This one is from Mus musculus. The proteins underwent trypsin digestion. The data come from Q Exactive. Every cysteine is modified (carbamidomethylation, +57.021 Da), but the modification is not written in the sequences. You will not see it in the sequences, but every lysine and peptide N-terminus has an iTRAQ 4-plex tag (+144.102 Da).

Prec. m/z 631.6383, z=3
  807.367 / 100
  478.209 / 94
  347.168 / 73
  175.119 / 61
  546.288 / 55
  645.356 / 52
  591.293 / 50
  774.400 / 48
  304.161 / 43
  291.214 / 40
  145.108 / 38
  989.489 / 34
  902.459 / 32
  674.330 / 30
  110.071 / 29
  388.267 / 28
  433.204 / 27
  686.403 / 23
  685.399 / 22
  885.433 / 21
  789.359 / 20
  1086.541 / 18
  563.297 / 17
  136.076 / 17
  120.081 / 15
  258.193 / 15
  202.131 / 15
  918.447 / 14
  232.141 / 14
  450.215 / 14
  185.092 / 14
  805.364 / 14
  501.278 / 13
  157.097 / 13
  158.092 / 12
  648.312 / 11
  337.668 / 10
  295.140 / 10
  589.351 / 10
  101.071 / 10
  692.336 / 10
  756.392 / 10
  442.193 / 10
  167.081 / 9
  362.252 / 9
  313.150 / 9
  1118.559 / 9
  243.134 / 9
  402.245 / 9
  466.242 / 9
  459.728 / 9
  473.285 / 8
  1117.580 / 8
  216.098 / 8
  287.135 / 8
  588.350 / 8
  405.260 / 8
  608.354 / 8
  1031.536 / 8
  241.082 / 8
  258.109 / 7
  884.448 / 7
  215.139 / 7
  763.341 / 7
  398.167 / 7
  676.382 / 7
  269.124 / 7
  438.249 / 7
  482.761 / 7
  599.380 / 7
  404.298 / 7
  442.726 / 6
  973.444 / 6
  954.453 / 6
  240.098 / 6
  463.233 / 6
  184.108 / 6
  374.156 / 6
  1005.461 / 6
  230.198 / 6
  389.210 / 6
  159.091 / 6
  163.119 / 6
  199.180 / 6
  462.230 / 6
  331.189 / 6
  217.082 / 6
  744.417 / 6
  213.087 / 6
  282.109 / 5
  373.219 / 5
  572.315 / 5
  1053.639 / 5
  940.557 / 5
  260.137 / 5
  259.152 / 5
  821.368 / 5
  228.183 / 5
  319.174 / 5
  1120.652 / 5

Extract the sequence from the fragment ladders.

The precursor sits at m/z 631.6383 with charge 3+, so the neutral mass is 1891.893 Da.

y ions: C-terminus first, starting mass water plus a proton (19.018):
y1 175.119: +156.101 = R
y2 304.161: +129.042 = E
y3 433.204: +129.043 = E
y4 546.288: +113.084 = L/I
y5 645.356: +99.068 = V
y6 774.400: +129.044 = E
y7 902.459: +128.059 = Q
y8 989.489: +87.030 = S
y9 1086.541: +97.052 = P
Last y ion to MH+: 806.36 = a stretch that the mass alone does not identify

The b ions, taken from the N-terminus, build up from a proton (1.007):
b1 232.141: +231.134 = S with the terminal +144.10
b2 347.168: +115.027 = D
b3 478.209: +131.041 = M
b4 591.293: +113.084 = L/I
b5 692.336: +101.043 = T
b6 807.367: +115.031 = D

The sequence assigned to this spectrum is SDMLTDPSQEVLEER, and its computed mass is 1891.896 Da. Note that the steps do not separate L from I.

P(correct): 99%
Fragment annotation:
| m/z | ion |
|---|---|
| 101.07 | Q immonium |
| 145.11 | whole tag |
| 157.10 | PS-CO internal |
| 158.09 | y1-NH3 |
| 167.08 | PS-H2O internal |
| 175.12 | y1 |
| 185.09 | PS internal |
| 213.09 | DP internal |
| 215.14 | LT internal |
| 216.10 | SQ internal |
| 217.08 | TD internal |
| 232.14 | b1 |
| 240.10 | QE-H2O internal |
| 243.13 | LE internal |
| 258.11 | QE internal |
| 287.14 | y2-NH3 |
| 295.14 | PSQ-H2O internal |
| 304.16 | y2 |
| 313.15 | PSQ internal |
| 319.17 | a2 |
| 347.17 | b2 |
| 433.20 | y3 |
| 442.19 | PSQE internal |
| 442.73 | y7-H2O²⁺ |
| 450.22 | a3 |
| 478.21 | b3 |
| 546.29 | y4 |
| 563.30 | a4 |
| 591.29 | b4 |
| 645.36 | y5 |
| 674.33 | b5-H2O |
| 692.34 | b5 |
| 756.39 | y6-H2O |
| 774.40 | y6 |
| 789.36 | b6-H2O |
| 807.37 | b6 |
| 884.45 | y7-H2O |
| 885.43 | y7-NH3 |
| 902.46 | y7 |
| 973.44 | b8-H2O |
| 989.49 | y8 |
| 1086.54 | y9 |